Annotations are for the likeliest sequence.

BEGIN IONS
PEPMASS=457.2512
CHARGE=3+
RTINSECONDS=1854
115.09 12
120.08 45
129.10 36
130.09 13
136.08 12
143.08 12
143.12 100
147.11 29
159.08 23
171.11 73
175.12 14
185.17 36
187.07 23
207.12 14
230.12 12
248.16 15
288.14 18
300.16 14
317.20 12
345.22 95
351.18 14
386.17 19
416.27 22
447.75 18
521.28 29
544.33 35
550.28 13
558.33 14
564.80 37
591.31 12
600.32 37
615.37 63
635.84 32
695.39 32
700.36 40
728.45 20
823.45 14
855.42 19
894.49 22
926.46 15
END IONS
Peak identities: 115.09 [internal-AA-CO] | 120.08 [immonium F] | 129.10 [y1-H2O] | 130.09 [y1-NH3] | 143.08 [internal-AA] | 143.12 [a2] | 147.11 [y1] | 159.08 [internal-AS] | 171.11 [b2] | 230.12 [internal-AAS] | 248.16 [y2] | 345.22 [y3] | 351.18 [internal-HNV] | 447.75 [y8(2+)] | 521.28 [y9(2+)] | 558.33 [y5] | 564.80 [y10(2+)] | 591.31 [y11-H2O(2+)] | 600.32 [y11(2+)] | 635.84 [y12(2+)] | 695.39 [y6] | 823.45 [y7] | 894.49 [y8] | 926.46 [b9]
Proposed sequence: VAASFAQHNVPTK (99%)
Mods: none; Formula: C61H96N18O18; Calculated monoisotopic mass: 1368.7150 Da; Intensity explained: 66%; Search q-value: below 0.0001; Species: Leuconostoc gasicomitatum; Measured neutral mass: 1368.732 Da
Looks chimeric with: GEIAQVAAR/2 at m/z 457.76, with 175.12 [y1] | 187.07 [b2] | 300.16 [b3] | 317.20 [y3] | 416.27 [y4] | 544.33 [y5] | 615.37 [y6] | 728.45 [y7]

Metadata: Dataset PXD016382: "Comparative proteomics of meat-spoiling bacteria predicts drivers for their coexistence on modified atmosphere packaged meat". Conditions of this sample: material: bacterial cells; medium: meat simulation medium; time: exponential growth phase. Peptides were generated by digestion with trypsin. Run on Q Exactive HF-X, fragmented with HCD.